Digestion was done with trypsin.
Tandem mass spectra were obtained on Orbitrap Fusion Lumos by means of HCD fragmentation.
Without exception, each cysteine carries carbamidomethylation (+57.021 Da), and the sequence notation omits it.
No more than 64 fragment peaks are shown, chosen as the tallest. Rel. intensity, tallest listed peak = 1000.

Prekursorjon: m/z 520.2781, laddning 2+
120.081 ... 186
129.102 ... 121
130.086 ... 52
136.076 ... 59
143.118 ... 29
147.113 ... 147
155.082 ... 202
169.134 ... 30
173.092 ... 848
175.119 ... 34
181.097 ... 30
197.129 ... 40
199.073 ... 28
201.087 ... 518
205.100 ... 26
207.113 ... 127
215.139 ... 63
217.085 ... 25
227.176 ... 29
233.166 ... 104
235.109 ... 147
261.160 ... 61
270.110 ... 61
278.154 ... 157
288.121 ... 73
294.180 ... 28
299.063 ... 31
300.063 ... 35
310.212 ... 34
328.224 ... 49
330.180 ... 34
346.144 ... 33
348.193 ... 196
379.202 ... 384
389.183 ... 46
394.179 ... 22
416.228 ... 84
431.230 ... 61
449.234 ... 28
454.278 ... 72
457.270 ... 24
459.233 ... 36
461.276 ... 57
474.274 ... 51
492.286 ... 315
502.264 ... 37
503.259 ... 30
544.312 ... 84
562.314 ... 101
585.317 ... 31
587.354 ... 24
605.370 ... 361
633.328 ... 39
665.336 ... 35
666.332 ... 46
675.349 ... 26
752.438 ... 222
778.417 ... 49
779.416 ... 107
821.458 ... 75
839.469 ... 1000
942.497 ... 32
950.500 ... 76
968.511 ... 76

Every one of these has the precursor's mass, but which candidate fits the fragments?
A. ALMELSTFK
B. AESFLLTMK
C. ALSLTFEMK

B

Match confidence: very strong, 99%
Assignments: imm(F) 120.081; y1-H2O 129.102; y1-NH3 130.086; y1 147.113; a2 173.092; int. LT-H2O 197.129; b2 201.087; int. SF-CO 207.113; int. LT 215.139; int. LL 227.176; int. FL-CO 233.166; int. SF 235.109; int. FL 261.160; b3-H2O 270.110; y2 278.154; b3 288.121; y5-H2O^2 294.180; int. LLT-H2O 310.212; int. LLT 328.224; int. SFL-H2O 330.180; int. SFL 348.193; y3 379.202; int. SFLL 461.276; y4-H2O 474.274; y4 492.286; y5-H2O 587.354; y5 605.370; y6 752.438; y7-H2O 821.458; y7 839.469; y8-H2O 950.500; y8 968.511